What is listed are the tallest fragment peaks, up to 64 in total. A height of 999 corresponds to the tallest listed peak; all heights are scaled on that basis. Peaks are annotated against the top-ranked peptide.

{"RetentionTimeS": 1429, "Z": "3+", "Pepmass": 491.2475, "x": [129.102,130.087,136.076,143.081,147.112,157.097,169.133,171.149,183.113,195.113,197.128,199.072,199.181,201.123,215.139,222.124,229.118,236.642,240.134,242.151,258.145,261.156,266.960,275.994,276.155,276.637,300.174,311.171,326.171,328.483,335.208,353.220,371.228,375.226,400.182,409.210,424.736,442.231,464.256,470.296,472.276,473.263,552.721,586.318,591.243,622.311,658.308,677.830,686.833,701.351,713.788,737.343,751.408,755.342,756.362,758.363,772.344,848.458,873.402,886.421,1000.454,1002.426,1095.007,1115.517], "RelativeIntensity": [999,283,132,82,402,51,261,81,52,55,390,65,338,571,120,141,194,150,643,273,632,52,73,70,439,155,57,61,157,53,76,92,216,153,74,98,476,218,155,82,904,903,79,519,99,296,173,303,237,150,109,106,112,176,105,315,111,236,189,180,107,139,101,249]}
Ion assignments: y1 +K = 147.112 | y2 +E = 276.155 | y3 +V = 375.226 | y4 +P = 472.276 | y4²⁺ = 236.642 | y5 +N = 586.318 | y6 +D = 701.351 | y7 +G = 758.363 | y8 +D = 873.402 | y9 +E = 1002.426 | y10 +L = 1115.517 | y11²⁺ +K = 622.311 | y12²⁺ +E = 686.833 | b2 +VE = 229.118 | b4 +KL = 470.296 | b5²⁺ +E = 300.174 | b8 +DGD = 886.421 | b9 +N = 1000.454 | y1-H2O = 129.102 | y1-NH3 = 130.087 | y2-H2O = 258.145 | y12-H2O²⁺ = 677.830 | a2 = 201.123 | int. PV-CO = 169.133 | int. PV = 197.128 | int. NPV = 311.171 | int. PVE = 326.171 | int. EKL-H2O = 353.220 | int. EKL = 371.228
Call: VEKLEDGDNPVEK
Match confidence: 99%
Could also be: none close
PTMs: none | Cleavages seen: 12 of 12 | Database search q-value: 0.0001 | Order taken from the database: none

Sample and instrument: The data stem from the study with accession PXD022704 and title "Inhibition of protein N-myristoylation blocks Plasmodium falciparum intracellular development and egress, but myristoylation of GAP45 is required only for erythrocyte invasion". The specimen is from Plasmodium falciparum 3D7. Saponin-lysed parasites; YnMyr-labelled proteins clicked to AzTB biotin, neutravidin-enriched, reduced, alkylated, on-bead trypsin digested, StageTip desalted; nanoLC C18 50 cm, Q Exactive DDA HCD, label-free quantification. Sample details: strain: 3D7; material: schizont-stage parasites (saponin-lysed infected erythrocytes); treatment: vehicle (DMSO); time: 11 hours labelling, 34 to 45 hours post-invasion; medium: RPMI 1640 with Albumax II; extract: YnMyr-labelled proteins, neutravidin enriched. Digestion enzyme: trypsin. Instrument = Q Exactive.